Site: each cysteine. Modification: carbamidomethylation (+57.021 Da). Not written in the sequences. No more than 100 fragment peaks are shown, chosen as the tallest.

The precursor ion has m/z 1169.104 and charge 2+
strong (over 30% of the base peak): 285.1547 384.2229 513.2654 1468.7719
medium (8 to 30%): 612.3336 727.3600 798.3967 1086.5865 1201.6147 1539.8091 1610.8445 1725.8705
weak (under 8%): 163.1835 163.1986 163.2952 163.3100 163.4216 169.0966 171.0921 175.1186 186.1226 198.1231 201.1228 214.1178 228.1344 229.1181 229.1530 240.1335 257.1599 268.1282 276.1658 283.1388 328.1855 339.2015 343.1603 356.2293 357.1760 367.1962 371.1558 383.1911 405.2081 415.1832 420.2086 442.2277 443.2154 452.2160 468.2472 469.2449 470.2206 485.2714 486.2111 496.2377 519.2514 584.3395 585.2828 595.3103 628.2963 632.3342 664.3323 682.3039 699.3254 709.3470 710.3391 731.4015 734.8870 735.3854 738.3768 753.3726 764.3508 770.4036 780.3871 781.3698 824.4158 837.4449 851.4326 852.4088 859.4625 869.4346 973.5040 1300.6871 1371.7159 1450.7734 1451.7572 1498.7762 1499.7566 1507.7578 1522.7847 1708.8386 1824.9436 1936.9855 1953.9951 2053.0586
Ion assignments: none
Interpretation: not identified

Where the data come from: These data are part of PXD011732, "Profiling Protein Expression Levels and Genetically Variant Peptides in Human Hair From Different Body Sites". Sample origin: Homo sapiens. Peptides were produced with trypsin as the protease. MS/MS on Q Exactive, fragmentation by HCD.